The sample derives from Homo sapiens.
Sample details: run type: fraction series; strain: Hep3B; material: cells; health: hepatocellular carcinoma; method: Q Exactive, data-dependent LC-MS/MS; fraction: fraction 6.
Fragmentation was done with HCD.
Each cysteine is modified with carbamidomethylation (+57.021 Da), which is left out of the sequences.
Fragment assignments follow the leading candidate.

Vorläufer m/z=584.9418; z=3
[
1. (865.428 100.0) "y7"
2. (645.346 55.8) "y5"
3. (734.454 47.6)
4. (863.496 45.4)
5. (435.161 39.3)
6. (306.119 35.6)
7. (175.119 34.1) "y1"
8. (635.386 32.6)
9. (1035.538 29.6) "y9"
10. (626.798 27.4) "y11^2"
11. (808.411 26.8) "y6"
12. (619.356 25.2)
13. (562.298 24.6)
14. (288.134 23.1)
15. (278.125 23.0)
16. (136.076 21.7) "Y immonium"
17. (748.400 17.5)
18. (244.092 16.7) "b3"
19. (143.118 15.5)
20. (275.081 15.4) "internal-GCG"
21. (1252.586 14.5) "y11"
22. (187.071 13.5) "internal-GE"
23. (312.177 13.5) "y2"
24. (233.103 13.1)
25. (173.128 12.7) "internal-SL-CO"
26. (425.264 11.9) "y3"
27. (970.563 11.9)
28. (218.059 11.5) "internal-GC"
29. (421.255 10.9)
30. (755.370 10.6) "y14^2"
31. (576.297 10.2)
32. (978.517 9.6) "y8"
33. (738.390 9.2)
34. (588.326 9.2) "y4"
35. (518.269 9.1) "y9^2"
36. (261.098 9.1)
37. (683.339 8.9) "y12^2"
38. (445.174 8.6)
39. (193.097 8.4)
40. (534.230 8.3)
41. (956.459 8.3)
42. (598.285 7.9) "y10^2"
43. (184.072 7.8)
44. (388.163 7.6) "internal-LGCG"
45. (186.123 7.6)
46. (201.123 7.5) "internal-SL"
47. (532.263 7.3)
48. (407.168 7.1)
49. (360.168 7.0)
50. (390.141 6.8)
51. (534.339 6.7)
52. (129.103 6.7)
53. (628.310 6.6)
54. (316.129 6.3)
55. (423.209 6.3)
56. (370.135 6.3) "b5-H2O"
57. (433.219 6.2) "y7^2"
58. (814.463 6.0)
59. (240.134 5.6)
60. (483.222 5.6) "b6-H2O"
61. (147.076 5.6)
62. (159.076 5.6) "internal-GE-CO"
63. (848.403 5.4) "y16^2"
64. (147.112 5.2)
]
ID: GGEGSLGCGIGYGYLHR [confident, 99%]
Mods: only the fixed ones | Molecular formula: C75H113N23O24S | Monoisotopic mass: 1751.8050 Da | Precursor mass error: -0.8 ppm | Matched intensity: 49% | Precursor neutral mass: 1751.804 Da | Order not fixed by the main ion series: G2-E3, G4-S5